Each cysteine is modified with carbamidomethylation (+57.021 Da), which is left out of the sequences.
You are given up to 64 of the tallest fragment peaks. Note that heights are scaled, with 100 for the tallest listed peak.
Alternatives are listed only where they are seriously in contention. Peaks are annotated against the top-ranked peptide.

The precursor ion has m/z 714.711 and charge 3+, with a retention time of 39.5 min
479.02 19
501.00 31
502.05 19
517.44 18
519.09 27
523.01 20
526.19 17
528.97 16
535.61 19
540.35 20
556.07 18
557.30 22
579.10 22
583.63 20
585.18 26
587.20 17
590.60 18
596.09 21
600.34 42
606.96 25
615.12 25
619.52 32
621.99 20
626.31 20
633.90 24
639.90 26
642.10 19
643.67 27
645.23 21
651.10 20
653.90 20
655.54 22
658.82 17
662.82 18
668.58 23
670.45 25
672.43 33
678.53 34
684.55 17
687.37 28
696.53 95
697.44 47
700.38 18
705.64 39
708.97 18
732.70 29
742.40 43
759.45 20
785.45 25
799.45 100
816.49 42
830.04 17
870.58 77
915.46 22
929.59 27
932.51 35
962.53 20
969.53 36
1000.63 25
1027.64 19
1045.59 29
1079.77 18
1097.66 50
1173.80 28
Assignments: {"y6": 742.40, "y7": 799.45, "y9": 969.53, "y10": 1097.66, "b9": 785.45, "b10": 932.51, "b11": 1045.59, "b14^2": 672.43, "y8 or b18^2": 870.58, "parent-H2O^3": 708.97}
What it could be: {"GIAGESGVNFIQVAGPELLDR": "90%"}
Formula: C94H152N26O31
Explained intensity: 25%
Bond coverage: 6 of 20
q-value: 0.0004
Neutral mass: 2141.111 Da
Order not shown by the fragments: G1-N9, V13-A14, P16-R21

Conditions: Cell pellet bead-beaten in RIPA buffer; proteins separated on 3-8% Tris-acetate gel, silver-stained, sliced by size range, reduced, alkylated, trypsin-digested in gel; nanoLC-MS/MS on Orbitrap Fusion Lumos. Sample conditions: run type: fraction series; organism: Candidatus Nanohaloarchaeum antarcticus with Halorubrum lacusprofundi (enrichment co-culture); material: cells (whole cell protein extract); extract: SDS-PAGE gel slice, in-gel trypsin digest; fraction: gel slice 95-175 kDa. Digestion: trypsin. For these measurements the instrument was Orbitrap Fusion Lumos. Fragment tolerance: 0.5 m/z.